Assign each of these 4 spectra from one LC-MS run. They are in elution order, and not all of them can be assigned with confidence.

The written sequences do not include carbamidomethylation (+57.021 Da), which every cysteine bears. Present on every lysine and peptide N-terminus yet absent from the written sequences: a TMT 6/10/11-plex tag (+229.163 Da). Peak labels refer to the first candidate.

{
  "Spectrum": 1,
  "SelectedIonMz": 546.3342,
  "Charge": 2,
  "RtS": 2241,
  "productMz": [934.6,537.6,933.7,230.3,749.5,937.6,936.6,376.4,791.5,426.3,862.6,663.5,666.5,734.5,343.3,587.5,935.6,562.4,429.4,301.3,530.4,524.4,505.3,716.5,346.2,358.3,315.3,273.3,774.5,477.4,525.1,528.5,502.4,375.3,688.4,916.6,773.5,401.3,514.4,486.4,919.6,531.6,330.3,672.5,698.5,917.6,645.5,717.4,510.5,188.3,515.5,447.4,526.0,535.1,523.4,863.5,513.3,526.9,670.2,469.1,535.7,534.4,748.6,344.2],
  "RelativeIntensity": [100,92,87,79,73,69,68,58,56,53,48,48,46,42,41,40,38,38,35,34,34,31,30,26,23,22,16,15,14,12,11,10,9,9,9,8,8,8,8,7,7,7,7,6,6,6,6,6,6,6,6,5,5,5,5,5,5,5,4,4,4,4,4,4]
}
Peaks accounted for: nothing assigned
Peptide call: unknown

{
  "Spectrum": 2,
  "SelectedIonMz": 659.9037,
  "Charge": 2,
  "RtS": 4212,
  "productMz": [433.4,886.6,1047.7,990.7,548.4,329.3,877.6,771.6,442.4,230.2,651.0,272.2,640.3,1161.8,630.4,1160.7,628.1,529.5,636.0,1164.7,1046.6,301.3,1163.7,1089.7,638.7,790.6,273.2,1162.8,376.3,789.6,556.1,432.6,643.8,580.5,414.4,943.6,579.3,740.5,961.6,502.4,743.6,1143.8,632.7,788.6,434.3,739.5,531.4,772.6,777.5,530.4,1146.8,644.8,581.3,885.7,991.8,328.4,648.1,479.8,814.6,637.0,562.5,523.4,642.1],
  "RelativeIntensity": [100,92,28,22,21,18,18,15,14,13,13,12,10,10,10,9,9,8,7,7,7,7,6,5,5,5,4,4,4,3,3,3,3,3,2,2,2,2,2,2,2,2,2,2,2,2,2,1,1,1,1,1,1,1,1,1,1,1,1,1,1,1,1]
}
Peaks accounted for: nothing assigned
Peptide call: no reliable match

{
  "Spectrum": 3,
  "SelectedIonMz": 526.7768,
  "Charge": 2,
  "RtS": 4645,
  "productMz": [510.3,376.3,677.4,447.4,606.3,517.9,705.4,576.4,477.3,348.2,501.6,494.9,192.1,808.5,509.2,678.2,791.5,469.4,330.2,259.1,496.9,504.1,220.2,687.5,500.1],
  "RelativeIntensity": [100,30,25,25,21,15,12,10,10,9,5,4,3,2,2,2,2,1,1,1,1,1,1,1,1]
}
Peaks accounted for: nothing assigned
Peptide call: unknown

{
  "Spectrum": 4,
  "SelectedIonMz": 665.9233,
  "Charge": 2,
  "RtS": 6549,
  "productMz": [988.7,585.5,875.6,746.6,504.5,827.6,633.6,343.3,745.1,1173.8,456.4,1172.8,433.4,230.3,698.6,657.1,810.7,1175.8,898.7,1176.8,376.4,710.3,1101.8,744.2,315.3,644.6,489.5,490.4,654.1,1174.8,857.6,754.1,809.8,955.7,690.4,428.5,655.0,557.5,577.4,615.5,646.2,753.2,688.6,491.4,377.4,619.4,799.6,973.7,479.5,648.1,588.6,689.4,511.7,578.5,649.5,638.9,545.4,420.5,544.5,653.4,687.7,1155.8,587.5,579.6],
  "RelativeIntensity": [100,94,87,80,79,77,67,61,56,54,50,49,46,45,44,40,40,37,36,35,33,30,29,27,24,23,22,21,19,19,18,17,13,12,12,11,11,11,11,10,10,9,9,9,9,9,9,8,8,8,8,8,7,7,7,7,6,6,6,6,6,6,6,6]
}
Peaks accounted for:
ion	m/z
y6	988.7
b3	585.5
y5	875.6
y4	746.6
y2	504.5
b5	827.6
y3	633.6
b1	343.3
b2	456.4
b4	698.6
precursor-H2O^2	657.1
y1	376.4
a1	315.3
y5-H2O	857.6
b6	955.7
a2	428.5
a3	557.5
y3-H2O	615.5
y1 isotope	377.4
a5	799.6
Peptide call: IIELEQK (90%)
PTMs: only the fixed ones | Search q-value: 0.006 | Order taken from the database: none

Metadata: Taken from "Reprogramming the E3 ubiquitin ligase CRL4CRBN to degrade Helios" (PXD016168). Taxon: Homo sapiens. Sample details: run type: fraction series; strain: Jurkat; material: cells; health: T-cell acute lymphoblastic leukemia cell line; time: 4 hours; tmt channels: vehicle (DMSO) x3, ALV1 1 µM, ALV2 1 µM; fraction: 16. Proteolysis was carried out with trypsin. Mass spectrometer Orbitrap Fusion Lumos, fragmentation CID. Fragment masses are of low resolution, good to about 0.5 m/z.